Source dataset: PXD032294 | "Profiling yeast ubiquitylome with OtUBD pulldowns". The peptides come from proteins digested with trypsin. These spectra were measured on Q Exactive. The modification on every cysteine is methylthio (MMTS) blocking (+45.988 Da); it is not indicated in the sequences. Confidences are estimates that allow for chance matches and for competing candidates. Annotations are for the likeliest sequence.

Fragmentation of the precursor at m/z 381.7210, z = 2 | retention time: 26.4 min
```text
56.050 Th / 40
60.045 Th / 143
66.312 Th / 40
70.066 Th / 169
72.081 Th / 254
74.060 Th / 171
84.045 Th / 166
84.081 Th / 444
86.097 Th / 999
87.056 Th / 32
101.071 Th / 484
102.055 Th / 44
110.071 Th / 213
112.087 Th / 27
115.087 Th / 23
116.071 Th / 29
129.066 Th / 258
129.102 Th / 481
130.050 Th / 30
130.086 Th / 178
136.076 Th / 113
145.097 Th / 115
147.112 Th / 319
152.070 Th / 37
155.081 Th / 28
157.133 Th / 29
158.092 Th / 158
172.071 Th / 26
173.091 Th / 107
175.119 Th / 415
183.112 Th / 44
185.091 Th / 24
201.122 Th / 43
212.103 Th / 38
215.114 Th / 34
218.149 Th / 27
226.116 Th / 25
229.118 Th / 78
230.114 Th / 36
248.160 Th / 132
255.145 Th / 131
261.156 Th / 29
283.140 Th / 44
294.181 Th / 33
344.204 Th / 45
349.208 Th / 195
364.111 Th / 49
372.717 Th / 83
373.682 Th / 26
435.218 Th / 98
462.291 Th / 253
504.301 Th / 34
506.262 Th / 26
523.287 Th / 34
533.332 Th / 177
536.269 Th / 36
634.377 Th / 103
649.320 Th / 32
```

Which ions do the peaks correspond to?
  74.060 imm(T)
  84.081 imm(K-NH3)
  86.097 imm(L/I)
  101.071 a2
  129.066 b2
  129.102 y1-H2O
  130.086 y1-NH3
  145.097 internal-AT-CO
  147.112 y1
  155.081 internal-AT-H2O
  173.091 internal-AT
  212.103 b3-H2O
  230.114 b3
  248.160 y2
  283.140 b4-H2O
  344.204 y7-H2O^2
  349.208 y3
  372.717 precursor-H2O^2
  462.291 y4
  533.332 y5
  634.377 y6

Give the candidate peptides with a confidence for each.
GATAITTK
ID confidence: secure, 99%

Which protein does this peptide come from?
Aspartokinase (HOM3, P10869), residues 352 to 359.

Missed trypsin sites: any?
The peptide contains none.

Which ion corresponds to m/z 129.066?
m/z 129.066: b2, the first 2 residues (GA), charge 1+.

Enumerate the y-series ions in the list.
y1, y2, y3, y4, y5 and y6.